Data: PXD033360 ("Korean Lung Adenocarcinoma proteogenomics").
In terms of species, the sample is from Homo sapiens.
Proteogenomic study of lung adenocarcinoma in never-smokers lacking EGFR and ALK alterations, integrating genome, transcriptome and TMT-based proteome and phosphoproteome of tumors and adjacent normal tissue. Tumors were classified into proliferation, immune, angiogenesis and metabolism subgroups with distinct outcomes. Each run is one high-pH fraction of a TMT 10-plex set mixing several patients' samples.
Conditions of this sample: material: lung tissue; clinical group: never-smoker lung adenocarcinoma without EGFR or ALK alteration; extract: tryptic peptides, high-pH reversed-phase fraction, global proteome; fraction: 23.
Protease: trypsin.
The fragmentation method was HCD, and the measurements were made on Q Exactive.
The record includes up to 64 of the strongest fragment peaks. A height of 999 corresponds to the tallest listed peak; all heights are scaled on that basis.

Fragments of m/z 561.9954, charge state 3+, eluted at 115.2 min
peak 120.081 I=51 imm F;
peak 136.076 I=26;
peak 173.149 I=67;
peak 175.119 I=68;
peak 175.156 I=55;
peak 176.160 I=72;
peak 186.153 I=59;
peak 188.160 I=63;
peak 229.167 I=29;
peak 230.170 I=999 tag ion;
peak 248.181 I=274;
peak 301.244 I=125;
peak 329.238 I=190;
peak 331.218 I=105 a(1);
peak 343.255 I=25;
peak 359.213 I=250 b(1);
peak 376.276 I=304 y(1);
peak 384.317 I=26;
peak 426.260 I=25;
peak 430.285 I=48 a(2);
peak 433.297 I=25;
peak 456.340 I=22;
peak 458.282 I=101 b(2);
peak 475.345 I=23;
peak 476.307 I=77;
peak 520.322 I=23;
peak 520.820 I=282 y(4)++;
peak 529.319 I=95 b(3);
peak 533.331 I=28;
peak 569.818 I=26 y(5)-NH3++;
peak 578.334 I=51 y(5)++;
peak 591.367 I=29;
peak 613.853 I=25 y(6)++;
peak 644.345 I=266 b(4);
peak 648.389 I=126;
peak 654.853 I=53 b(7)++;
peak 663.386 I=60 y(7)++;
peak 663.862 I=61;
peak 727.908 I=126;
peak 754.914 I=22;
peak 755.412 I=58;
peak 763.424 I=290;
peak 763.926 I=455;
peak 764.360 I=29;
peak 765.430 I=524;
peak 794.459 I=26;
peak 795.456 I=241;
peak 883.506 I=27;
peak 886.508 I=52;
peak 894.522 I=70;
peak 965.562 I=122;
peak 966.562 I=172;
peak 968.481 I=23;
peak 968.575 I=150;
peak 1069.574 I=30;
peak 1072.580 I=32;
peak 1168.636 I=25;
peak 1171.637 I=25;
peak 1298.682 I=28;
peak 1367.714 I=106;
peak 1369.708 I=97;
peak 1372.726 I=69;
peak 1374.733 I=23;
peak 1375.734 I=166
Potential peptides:
- [TMT6plex]-EVADC[Carbamidomethyl]FK[TMT6plex]K[TMT6plex] (very high)
Molecular formula: C67[13C]12H129N14[15N]3O20S
Calculated mass: 1682.9634 Da
Matched intensity: 38%
Neutral mass: 1682.964 Da
Order not fixed by the main ion series: C5-K7